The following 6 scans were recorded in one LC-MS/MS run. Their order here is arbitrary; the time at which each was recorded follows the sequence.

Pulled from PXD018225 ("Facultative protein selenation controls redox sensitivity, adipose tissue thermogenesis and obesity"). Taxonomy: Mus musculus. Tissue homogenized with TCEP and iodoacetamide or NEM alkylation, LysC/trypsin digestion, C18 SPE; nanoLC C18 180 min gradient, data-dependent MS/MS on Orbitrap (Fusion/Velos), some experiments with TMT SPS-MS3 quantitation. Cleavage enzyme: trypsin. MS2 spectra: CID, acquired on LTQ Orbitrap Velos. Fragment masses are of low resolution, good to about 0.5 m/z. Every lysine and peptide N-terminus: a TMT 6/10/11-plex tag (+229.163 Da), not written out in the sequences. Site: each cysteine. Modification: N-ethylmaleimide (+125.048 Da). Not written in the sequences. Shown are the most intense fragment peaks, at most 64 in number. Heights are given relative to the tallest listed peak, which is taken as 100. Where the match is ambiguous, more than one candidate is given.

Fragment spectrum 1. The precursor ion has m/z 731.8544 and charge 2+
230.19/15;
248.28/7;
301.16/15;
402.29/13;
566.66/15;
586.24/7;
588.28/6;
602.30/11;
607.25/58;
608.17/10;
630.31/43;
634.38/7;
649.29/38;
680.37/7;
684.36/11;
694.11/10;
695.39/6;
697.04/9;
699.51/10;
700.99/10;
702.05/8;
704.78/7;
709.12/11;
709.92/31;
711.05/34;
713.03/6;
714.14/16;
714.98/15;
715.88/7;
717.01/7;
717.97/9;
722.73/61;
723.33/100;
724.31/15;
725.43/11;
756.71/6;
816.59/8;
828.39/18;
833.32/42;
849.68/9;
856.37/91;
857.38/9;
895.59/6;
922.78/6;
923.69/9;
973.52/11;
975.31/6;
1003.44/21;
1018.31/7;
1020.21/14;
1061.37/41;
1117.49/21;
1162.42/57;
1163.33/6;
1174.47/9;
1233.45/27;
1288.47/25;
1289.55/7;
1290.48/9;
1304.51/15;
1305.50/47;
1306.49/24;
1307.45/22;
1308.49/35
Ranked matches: {"ATCPEFNGNR": 0.99}
Explained peaks:
b1: 301.16
b2: 402.29
a3: 602.30
y5: 607.25
y5 13C: 608.17
b3: 630.31
parent-H2O²⁺: 722.73
a5: 828.39
y7: 833.32
b5: 856.37
b5 13C: 857.38
b6: 1003.44
y8: 1061.37
b7: 1117.49
y9: 1162.42
y9 13C: 1163.33
b8: 1174.47
b9: 1288.47
b9 13C: 1289.55
RT (min): 16.8

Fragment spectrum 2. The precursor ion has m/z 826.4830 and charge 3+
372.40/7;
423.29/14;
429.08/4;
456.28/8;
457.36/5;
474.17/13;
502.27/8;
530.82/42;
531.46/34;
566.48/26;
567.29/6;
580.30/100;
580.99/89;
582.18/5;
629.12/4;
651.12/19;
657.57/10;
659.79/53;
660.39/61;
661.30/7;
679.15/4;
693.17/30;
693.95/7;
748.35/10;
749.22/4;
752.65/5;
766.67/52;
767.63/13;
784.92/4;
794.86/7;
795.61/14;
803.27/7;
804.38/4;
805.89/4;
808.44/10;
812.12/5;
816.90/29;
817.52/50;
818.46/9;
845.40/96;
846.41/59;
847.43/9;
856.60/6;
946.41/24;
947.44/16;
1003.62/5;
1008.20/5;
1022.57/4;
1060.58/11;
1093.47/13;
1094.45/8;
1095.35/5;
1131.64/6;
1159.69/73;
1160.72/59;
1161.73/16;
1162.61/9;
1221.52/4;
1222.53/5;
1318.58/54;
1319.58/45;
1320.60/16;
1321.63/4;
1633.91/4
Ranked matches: {"KGVLFGVPGAFTPGCSK": 0.99}
Explained peaks:
b3²⁺: 372.40
y5²⁺: 423.29
y6²⁺: 474.17
b5²⁺: 502.27
b6²⁺: 530.82
b7²⁺: 580.30
b8²⁺: 629.12
y10-H2O²⁺ or y10-NH3²⁺: 651.12
b9²⁺: 657.57
y10²⁺: 659.79
b10²⁺: 693.17
y4: 748.35
y4 13C: 749.22
b11²⁺: 766.67
b12-NH3²⁺ or b12-H2O²⁺: 808.44
b12²⁺: 816.90
y5: 845.40
y5 13C: 846.41
b4: 856.60
y6: 946.41
y6 13C: 947.44
b5: 1003.62
b15²⁺: 1008.20
b6: 1060.58
y7: 1093.47
y7 13C: 1094.45
a7: 1131.64
b7: 1159.69
b7 13C: 1160.72
y9: 1221.52
y10: 1318.58
y10 13C: 1319.58
RT (min): 74.3

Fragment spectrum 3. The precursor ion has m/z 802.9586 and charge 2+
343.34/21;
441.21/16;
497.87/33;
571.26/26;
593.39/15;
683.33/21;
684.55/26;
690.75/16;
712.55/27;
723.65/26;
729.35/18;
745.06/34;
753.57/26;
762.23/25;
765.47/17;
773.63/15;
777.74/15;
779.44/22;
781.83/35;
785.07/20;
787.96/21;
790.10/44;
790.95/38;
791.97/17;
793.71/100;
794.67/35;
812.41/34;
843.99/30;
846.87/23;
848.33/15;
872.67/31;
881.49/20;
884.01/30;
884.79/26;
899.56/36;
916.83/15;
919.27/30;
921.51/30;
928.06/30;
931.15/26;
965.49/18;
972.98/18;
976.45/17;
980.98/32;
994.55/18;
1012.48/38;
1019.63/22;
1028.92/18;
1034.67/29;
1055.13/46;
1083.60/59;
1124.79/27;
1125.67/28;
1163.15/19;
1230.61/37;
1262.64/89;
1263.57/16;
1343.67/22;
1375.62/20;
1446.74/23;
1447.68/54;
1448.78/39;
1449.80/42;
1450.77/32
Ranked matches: {"LCLQSIAFISR": 0.99}
Explained peaks:
b1: 343.34
b2: 571.26
y5: 593.39
parent-H2O²⁺: 793.71
b4: 812.41
b5-H2O: 881.49
b5: 899.56
y8: 921.51
b6-H2O: 994.55
b6: 1012.48
y9: 1034.67
b7: 1083.60
b8: 1230.61
y10: 1262.64
y10 13C: 1263.57
b9: 1343.67
RT (min): 94.5

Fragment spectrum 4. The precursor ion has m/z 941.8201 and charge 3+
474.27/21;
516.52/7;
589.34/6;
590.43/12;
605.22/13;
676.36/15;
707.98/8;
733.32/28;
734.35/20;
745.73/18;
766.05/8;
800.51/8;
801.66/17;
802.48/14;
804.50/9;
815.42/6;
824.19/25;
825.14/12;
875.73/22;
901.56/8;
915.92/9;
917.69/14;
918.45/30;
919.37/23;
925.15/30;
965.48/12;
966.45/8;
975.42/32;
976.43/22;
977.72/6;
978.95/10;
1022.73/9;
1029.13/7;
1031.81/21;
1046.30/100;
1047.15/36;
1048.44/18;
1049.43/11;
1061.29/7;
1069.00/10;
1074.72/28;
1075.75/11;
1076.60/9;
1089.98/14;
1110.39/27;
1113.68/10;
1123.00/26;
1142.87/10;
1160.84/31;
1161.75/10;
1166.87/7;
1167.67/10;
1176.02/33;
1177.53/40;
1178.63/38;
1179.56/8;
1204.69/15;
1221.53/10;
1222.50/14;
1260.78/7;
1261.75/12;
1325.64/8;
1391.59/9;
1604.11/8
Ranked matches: {"SSWPLTFEPSAGIFVGNAGAMGLER": 0.99}
Explained peaks:
y4: 474.27
b8²⁺: 589.34
b3: 590.43
y5: 605.22
y6: 676.36
y7: 733.32
b5: 800.51
y8: 804.50
y17²⁺: 824.19
b14²⁺: 875.73
b6: 901.56
b15-H2O²⁺: 915.92
y9: 918.45
b15²⁺: 925.15
y10: 975.42
y10 13C: 976.43
b18²⁺: 1046.30
b7: 1048.44
b7 13C: 1049.43
y21²⁺: 1069.00
b19²⁺: 1074.72
b20²⁺: 1110.39
b21²⁺: 1176.02
b8: 1177.53
y12: 1221.53
b23²⁺: 1260.78
b24²⁺: 1325.64
y14: 1391.59
RT (min): 128.3

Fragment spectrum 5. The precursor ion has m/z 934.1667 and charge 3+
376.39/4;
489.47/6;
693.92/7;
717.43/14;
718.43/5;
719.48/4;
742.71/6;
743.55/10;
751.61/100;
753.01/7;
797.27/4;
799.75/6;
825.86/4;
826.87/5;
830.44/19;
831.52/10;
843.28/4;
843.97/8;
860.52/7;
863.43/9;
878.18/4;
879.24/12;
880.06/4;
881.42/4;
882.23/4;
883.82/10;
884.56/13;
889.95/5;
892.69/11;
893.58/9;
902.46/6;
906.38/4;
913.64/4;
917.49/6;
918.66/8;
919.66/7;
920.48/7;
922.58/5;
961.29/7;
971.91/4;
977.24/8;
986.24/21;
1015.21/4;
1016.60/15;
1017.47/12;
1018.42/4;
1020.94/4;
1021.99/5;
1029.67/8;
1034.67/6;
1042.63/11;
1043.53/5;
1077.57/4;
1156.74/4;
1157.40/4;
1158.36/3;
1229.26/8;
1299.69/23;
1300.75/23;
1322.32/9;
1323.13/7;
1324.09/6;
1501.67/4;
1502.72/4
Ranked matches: {"DKPEEEAEDPSVWLCLK": 0.99}
Explained peaks:
y1: 376.39
y2: 489.47
b8²⁺: 693.92
y3: 717.43
y3 13C: 718.43
b9²⁺: 751.61
y4: 830.44
y4 13C: 831.52
y12-H2O²⁺: 863.43
b12-H2O²⁺: 883.82
b13-H2O²⁺: 977.24
b13²⁺: 986.24
y5: 1016.60
y5 13C: 1017.47
a5: 1029.67
b14²⁺: 1042.63
b15²⁺: 1156.74
y8: 1299.69
y8 13C: 1300.75
b9: 1501.67
b9 13C: 1502.72
RT (min): 80.3

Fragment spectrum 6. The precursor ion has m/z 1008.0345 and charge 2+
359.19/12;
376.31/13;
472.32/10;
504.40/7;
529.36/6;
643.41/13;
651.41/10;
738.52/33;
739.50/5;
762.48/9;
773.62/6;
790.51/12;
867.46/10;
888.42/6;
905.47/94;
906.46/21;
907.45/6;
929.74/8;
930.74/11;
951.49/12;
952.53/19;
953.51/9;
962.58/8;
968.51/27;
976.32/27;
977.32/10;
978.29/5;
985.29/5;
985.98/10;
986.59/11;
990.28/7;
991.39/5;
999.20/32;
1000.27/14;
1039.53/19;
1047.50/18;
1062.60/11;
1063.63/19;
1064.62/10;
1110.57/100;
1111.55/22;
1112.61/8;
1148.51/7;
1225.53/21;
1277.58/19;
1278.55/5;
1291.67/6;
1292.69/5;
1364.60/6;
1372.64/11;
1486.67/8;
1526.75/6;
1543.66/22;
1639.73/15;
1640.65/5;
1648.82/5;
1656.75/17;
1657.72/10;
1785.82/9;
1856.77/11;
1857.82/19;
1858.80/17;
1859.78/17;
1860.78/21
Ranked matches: {"ELGNFDAATESFQK": 0.99}
Explained peaks:
b1: 359.19
y1: 376.31
b2: 472.32
y2: 504.40
b3: 529.36
b4: 643.41
y3: 651.41
y4: 738.52
y4 13C: 739.50
a5: 762.48
b5: 790.51
y5: 867.46
b6-NH3: 888.42
b6: 905.47
b6 13C: 906.46
y6-NH3: 951.49
y6: 968.51
b7: 976.32
b7 13C: 977.32
parent-H2O²⁺: 999.20
y7: 1039.53
b8: 1047.50
y8: 1110.57
y8 13C: 1111.55
b9: 1148.51
y9: 1225.53
b10: 1277.58
b10 13C: 1278.55
b11: 1364.60
y10: 1372.64
y11: 1486.67
y12-NH3: 1526.75
y12: 1543.66
b13: 1639.73
b13 13C: 1640.65
y13: 1656.75
y13 13C: 1657.72
RT (min): 53.1